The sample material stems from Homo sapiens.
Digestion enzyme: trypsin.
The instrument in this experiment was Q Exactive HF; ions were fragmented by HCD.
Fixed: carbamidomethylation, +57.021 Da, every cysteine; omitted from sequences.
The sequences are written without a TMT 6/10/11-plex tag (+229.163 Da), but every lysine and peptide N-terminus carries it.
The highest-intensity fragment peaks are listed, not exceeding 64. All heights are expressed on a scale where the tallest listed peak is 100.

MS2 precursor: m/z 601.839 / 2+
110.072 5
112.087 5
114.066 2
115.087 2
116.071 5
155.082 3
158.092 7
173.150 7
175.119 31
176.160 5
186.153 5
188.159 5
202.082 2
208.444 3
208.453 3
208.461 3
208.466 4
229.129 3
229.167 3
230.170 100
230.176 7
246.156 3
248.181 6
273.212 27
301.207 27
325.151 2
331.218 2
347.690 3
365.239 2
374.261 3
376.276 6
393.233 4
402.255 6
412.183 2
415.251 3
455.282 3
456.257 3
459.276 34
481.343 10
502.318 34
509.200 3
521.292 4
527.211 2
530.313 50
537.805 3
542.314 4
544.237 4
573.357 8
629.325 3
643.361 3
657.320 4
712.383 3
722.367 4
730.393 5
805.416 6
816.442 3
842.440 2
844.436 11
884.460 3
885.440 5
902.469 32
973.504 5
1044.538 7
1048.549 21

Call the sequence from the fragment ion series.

With m/z 601.839 and charge 2+, the precursor has a neutral mass of 1201.663 Da.

y fragments, read from the C-terminus, starting with one water and one proton (19.018):
y1 175.119: +156.101 = R
y2 246.156: +71.037 = A
y? 805.416: +559.260 = an unassigned stretch
y? 902.469: +97.053 = P
Spacing between the final y ion and MH+: 300.20 = A with the terminal +229.16

From a start of one proton (1.007), the b ions read from the N-terminal end:
b1 301.207: +300.200 = A with the terminal +229.16
b3 455.282: +154.075 = a gap that could be G + P
b4 542.314: +87.032 = S
b5 643.361: +101.047 = T
b6 730.393: +87.032 = S
b7 844.436: +114.043 = N
Mass difference, last b ion to MH+ minus H2O: 340.22 = an unassigned stretch

The complement of y 805.416 lies 57.02 from b 455.282: G
The complement of y 246.156 lies 113.09 from b 844.436: L/I

The matched peptide reads APGSTSNLAR and has a calculated mass of 1201.662 Da. These steps cannot tell L from I.

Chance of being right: 0.99
Peak identities:
- y(1), 175.119
- y(2), 246.156
- y(8), 805.416
- y(9), 902.469
- b(1), 301.207
- b(3), 455.282
- b(4), 542.314
- b(5), 643.361
- b(6), 730.393
- b(7), 844.436
- y(1)-NH3, 158.092
- y(2)-NH3, 229.129
- y(4)-NH3, 456.257
- y(9)-H2O, 884.460
- y(9)-NH3, 885.440
- b(6)-H2O, 712.383
- a(1), 273.212
- a(7), 816.442
- int PGSTSN, 544.237
- imm R-NH3, 112.087
- tag ion, 230.170